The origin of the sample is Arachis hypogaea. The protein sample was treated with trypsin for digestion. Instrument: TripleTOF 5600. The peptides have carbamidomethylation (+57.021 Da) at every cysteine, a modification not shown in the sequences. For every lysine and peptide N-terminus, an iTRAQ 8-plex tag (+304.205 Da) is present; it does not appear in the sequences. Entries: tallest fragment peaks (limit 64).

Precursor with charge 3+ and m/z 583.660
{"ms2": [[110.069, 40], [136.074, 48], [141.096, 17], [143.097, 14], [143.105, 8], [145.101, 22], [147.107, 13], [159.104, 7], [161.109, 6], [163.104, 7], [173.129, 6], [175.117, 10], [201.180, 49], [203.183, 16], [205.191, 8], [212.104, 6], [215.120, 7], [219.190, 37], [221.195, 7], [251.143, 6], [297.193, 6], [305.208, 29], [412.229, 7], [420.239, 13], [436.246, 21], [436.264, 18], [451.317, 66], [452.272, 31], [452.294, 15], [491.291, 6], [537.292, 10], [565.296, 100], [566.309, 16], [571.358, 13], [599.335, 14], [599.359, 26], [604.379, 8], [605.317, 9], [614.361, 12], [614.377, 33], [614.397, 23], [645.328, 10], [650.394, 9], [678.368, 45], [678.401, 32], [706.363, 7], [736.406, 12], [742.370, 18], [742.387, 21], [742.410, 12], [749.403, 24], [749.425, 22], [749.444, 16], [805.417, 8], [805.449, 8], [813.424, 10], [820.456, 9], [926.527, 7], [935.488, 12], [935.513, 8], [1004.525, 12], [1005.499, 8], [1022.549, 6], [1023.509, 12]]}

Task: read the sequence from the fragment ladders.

Charge 3+ and m/z 583.660 put the neutral mass of the precursor at 1747.958 Da.

Stepping through the b ions from the N-terminus, beginning from a proton (1.007):
b1 436.246: +435.239 = M with the terminal +304.21
b2 565.296: +129.050 = E
b3 678.368: +113.072 = L/I
b4 749.425: +71.057 = A
b5 820.456: +71.031 = A
b6 935.488: +115.032 = D
How far from the last b ion to MH+ minus water? 795.47 = a gap, not read here

Sequence with mass gaps: MELAAD[795.47 Da]. I and L are not distinguished.

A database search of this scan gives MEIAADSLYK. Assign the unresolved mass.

The gap of 795.47 is SLYK[iTRAQ8plex], calculated 795.480.
The whole peptide comes to 1747.964 Da, against 1747.958 measured.

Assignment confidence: firm
Peak annotations:
136.07	Y immonium
436.25	b1
451.32	y1
537.29	a2
565.30	b2
614.38	y2
650.39	a3
678.37	b3
749.43	b4
820.46	b5
935.49	b6